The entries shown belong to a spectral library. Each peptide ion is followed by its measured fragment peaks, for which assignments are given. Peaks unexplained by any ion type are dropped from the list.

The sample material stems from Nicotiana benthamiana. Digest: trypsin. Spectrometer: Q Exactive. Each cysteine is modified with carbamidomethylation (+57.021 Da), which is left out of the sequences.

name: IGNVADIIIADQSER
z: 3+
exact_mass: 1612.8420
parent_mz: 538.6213
mz: [102.055, 143.118, 158.092, 171.113, 175.119, 285.156, 300.155, 356.226, 384.227, 391.193, 466.243, 502.220, 519.251, 553.261, 570.287, 634.279, 666.345, 683.373, 705.316, 818.400, 931.483]
intensity: [21, 12, 11, 16, 63, 12, 11, 11, 9, 17, 9, 10, 45, 17, 27, 48, 25, 28, 100, 72, 12]
ion: ["immonium E", "a2", "y1-NH3", "b2", "y1", "b3", "internal ADI", "a4", "b4", "y3", "y8++", "y4-NH3", "y4", "b6-NH3", "b6", "y5", "b7-NH3", "b7", "y6", "y7", "y8"]
Posterior probability: 99%

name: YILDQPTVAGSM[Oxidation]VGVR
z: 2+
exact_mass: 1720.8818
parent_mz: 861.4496
mz: [101.071, 136.076, 143.118, 171.113, 175.119, 183.113, 201.123, 226.119, 229.118, 244.092, 249.160, 277.155, 342.202, 357.177, 390.238, 505.263, 545.287, 600.309, 633.323, 657.371, 721.371, 792.402, 891.466, 992.523, 1025.574, 1089.573, 1217.630, 1268.661, 1332.656]
intensity: [23, 83, 8, 7, 35, 7, 11, 10, 17, 16, 88, 83, 7, 21, 7, 14, 13, 11, 8, 12, 23, 37, 9, 10, 78, 100, 14, 12, 15]
ion: ["immonium Q", "immonium Y", "internal VA-CO", "internal VA", "y1", "internal TV-H2O", "internal TV", "internal QP", "internal LD", "internal DQ", "a2", "b2", "internal ILD", "internal LDQ", "b3", "b4", "y11++", "y12-H2O++", "b5", "y7-CH4SO", "y7", "y8", "y9", "y10", "y11-CH4SO", "y11", "y12", "y13-CH4SO", "y13"]
Posterior probability: 99%

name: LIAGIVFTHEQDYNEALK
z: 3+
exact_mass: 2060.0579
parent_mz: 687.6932
mz: [101.071, 102.055, 110.071, 120.081, 129.102, 130.086, 136.076, 143.118, 147.113, 157.133, 171.112, 185.129, 185.165, 199.180, 213.159, 227.175, 242.150, 260.197, 314.170, 331.234, 341.219, 355.234, 623.785, 674.312, 737.386, 747.843, 797.383, 882.432, 882.931, 917.952, 980.471, 1109.512, 1246.565, 1347.624, 1494.680, 1495.683]
intensity: [6, 13, 11, 29, 27, 11, 23, 11, 20, 5, 5, 5, 5, 100, 7, 33, 22, 9, 6, 7, 6, 5, 6, 8, 8, 8, 9, 4, 7, 20, 5, 10, 9, 8, 4, 5]
ion: ["immonium Q", "immonium E", "immonium H", "immonium F", "y1-H2O", "y1-NH3", "immonium Y", "internal GI-CO", "y1", "internal IA-CO", "internal GI", "internal IA", "internal IV-CO", "a2", "internal IV", "b2", "internal IAG", "y2", "internal EAL", "y3", "internal AGIV", "b4", "y10++", "y11++", "y6", "y12++", "y13++", "y15++", "y15++ M+1", "y16++", "y8", "y9", "y10", "y11", "y12", "y12 M+1"]
Posterior probability: 99%